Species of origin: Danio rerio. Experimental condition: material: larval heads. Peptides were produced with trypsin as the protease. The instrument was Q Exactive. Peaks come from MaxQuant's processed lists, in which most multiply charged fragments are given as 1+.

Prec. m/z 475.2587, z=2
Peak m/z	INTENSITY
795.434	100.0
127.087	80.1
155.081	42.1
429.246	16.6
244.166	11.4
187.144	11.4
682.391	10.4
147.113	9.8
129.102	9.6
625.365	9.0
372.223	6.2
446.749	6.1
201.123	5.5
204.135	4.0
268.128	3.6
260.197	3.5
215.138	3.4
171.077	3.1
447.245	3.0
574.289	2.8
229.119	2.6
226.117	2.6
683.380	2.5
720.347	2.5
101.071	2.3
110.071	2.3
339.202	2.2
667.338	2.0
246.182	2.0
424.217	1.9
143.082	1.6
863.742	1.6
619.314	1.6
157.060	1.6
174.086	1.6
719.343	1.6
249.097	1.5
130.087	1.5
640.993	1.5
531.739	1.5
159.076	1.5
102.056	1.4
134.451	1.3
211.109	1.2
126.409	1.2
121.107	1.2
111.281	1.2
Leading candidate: GPP(+15.99)GPVGPAGK, fairly high, 90%
Mass error: -0.0 ppm | Explained intensity: 80% | Bonds covered: 8 of 10 | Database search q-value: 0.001 | Measured neutral mass: 948.503 Da | Residues the ladder does not order: P5-V6, P8-A9
Fragment matches: a2 127.087 | y1-H2O 129.102 | y1-NH3 130.087 | int P(+15.99)G-CO 143.082 | y1 147.113 | b2 155.081 | int P(+15.99)G 171.077 | y2 204.135 | int PP(+15.99) 211.109 | int GPA 226.117 | b3 268.128 | y4 372.223 | int P(+15.99)GPVG 424.217 | y5 429.246 | y10^2+ 446.749 | y7 625.365 | y8 682.391 | y9 795.434